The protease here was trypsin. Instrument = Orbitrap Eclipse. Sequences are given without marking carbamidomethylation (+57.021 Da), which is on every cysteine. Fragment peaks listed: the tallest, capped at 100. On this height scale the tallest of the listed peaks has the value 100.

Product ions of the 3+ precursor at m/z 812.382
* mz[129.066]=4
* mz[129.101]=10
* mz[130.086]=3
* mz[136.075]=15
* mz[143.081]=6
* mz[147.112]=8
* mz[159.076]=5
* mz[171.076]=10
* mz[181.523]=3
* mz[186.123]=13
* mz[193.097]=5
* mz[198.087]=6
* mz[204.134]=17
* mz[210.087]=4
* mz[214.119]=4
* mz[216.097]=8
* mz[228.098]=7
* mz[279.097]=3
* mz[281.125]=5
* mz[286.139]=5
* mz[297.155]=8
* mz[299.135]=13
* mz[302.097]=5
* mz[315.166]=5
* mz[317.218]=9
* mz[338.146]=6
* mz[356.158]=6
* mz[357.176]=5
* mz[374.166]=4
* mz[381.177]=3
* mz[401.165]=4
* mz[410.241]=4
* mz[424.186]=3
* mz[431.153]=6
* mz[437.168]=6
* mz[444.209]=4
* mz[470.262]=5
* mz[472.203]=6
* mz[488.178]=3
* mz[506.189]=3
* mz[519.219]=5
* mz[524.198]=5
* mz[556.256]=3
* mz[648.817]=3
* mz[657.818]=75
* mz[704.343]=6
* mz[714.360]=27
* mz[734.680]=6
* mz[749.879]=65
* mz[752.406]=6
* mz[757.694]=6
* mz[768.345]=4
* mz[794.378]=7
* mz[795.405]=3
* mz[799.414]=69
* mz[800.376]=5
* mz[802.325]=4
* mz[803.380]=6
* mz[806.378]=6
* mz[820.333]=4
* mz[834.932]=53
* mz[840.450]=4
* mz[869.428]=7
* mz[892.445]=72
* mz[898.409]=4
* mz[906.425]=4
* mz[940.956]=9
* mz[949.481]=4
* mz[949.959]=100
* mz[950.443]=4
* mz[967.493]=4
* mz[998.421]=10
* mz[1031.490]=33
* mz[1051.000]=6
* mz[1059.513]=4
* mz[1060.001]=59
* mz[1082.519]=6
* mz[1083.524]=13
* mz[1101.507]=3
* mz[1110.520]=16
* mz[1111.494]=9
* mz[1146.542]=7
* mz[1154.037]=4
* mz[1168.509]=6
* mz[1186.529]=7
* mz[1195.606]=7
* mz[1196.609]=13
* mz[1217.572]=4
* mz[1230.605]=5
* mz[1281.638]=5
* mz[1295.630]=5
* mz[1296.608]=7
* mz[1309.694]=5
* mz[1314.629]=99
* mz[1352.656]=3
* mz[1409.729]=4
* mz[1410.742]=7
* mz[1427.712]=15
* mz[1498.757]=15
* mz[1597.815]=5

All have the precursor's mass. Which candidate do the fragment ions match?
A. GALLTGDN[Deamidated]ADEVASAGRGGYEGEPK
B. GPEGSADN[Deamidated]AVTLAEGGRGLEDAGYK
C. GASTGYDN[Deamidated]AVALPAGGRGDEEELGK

Choice C (GASTGYDN[Deamidated]AVALPAGGRGDEEELGK). b and y ions matched: 4 for A, 1 for B and 24 for C.

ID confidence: 0.99
Fragment ions:
- b2+, 129.066
- y1-H2O+, 129.101
- y1-NH3+, 130.086
- Y immonium, 136.075
- y1+, 147.112
- int(AS), 159.076
- y2-H2O+, 186.123
- b3-H2O+, 198.087
- y2+, 204.134
- b3+, 216.097
- int(YD), 279.097
- int(N[Deamidated]AV), 286.139
- b4-H2O+, 299.135
- int(DN[Deamidated]A), 302.097
- y3+, 317.218
- b5-H2O+, 356.158
- int(N[Deamidated]AVA), 357.176
- b5+, 374.166
- int(DN[Deamidated]AV), 401.165
- int(TGYD), 437.168
- b6-H2O+, 519.219
- y13-H2O++, 648.817
- y13++, 657.818
- y6+, 704.343
- y14++, 714.360
- y15++, 749.879
- y16++, 799.414
- b18-NH3++, 800.376
- parent-H2O+++, 806.378
- y17++, 834.932
- y18++, 892.445
- y19-H2O++, 940.956
- y19++, 949.959
- y20++, 1031.490
- y21-H2O++, 1051.000
- y21++, 1060.001
- y22-H2O++, 1101.507
- y22++, 1110.520
- y11+, 1146.542
- y23++, 1154.037
- y12+, 1217.572
- y13-H2O+, 1296.608
- y13+, 1314.629
- y14+, 1427.712
- y15+, 1498.757
- y16+, 1597.815